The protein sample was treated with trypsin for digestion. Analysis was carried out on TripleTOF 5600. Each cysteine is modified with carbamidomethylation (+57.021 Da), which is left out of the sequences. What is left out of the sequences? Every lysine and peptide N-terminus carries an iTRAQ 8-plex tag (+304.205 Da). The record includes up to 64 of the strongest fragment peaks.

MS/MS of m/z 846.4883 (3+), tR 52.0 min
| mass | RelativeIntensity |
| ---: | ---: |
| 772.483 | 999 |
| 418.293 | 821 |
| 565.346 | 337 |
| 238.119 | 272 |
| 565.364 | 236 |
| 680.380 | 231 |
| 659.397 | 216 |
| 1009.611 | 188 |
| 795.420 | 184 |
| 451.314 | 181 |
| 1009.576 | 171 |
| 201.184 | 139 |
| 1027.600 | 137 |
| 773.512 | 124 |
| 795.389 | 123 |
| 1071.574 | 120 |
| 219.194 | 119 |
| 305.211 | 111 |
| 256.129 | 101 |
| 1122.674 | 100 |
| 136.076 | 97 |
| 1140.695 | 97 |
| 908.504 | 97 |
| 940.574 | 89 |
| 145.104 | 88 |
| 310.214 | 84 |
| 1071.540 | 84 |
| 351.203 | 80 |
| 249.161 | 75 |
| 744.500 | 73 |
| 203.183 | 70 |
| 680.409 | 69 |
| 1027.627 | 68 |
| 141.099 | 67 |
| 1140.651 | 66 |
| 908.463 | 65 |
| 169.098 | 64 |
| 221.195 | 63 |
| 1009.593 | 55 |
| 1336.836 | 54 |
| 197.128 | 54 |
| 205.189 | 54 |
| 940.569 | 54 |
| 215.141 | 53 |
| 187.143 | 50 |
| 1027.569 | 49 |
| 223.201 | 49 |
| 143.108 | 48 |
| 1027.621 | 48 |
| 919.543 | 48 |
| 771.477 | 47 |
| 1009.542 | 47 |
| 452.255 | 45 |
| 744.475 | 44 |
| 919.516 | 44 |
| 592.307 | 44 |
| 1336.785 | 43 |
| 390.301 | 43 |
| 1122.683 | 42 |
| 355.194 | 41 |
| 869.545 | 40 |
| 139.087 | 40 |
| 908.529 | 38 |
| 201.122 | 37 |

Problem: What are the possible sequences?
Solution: LPSGLPASLLTLYLDNNK - probable

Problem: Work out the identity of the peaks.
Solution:
m/z 136.08: immonium Y
m/z 169.10: PA internal
m/z 201.12: SL internal
m/z 238.12: PAS-H2O internal
m/z 256.13: PAS internal
m/z 305.21: cleaved tag
m/z 355.19: PSGL internal
m/z 390.30: a(1)
m/z 418.29: b(1)
m/z 451.31: y(1)
m/z 565.36: y(2)
m/z 659.40: b(4)
m/z 772.48: b(5)
m/z 869.55: b(6)
m/z 940.57: b(7)
m/z 1009.59: b(8)-H2O
m/z 1027.60: b(8)
m/z 1122.68: b(9)-H2O
m/z 1140.70: b(9)
m/z 1336.84: b(11)-H2O

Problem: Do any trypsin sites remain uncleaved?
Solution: Missed cleavages: none.

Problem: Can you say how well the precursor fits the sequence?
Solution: theoretical_mz=846.4981; error=-11.6 ppm.

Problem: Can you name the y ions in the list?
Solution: y1 and y2.

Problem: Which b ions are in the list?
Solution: b1, b4, b5, b6, b7, b8 and b9.